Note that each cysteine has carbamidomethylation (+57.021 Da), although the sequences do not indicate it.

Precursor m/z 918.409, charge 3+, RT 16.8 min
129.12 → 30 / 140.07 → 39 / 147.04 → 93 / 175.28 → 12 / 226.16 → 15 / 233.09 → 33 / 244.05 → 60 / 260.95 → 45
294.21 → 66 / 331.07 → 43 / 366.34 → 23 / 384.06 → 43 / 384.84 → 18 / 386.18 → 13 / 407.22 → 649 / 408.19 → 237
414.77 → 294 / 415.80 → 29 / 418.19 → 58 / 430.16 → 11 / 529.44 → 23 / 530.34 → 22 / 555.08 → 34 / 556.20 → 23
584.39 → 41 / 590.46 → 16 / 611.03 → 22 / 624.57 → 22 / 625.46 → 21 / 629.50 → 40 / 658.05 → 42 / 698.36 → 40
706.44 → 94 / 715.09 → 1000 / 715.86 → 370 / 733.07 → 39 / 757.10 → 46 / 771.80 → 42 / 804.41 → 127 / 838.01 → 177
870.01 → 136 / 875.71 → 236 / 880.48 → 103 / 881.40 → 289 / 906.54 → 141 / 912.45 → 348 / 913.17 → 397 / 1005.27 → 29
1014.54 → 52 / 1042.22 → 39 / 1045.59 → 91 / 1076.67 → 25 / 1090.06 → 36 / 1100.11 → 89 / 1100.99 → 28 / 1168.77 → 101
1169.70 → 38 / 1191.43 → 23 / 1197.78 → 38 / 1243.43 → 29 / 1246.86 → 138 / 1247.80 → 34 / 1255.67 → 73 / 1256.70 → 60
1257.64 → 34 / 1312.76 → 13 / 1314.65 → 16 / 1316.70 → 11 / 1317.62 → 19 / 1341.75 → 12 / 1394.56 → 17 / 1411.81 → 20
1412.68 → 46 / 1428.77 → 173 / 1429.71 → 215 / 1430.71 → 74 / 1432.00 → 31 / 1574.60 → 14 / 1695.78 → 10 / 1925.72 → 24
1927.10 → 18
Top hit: RRQQGSDYTSTSEEEYGSHHSSPK
ID confidence: fairly confident
Mods: none; Formula: C112H169N37O45; Calculated monoisotopic mass: 2752.2073 Da; Backbone bonds with an ion: 9 of 23; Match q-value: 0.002; Taxon: Mus musculus; Measured neutral mass: 2752.205 Da; Order taken from the database: R1-Q3, Q4-D7, Y8-S10, T11-E13, E14-H19
Fragment assignments:
* 147.04 = y1
* 244.05 = y2
* 331.07 = y3
* 414.77 = b7²⁺
* 418.19 = y4
* 629.50 = y11²⁺
* 771.80 = y21³⁺
* 804.41 = b14-H2O²⁺
* 870.01 = b23³⁺
* 912.45 = prec-H2O³⁺
* 1100.11 = b19²⁺
* 1168.77 = b20²⁺
* 1246.86 = b22-H2O²⁺
* 1255.67 = b22²⁺
* 1574.60 = y14
* 1925.72 = y17

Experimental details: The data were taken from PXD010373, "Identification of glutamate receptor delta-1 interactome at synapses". Material from Mus musculus was analysed. Recorded for this sample: strain: Swiss; material: brain synaptic membrane fraction; time: postnatal day 15; extract: immunoprecipitation, on-bead tryptic digest. The proteins had been digested by trypsin. Measured on Orbitrap Fusion Lumos (HCD). Low-resolution MS/MS; allow 0.5 m/z on fragment masses.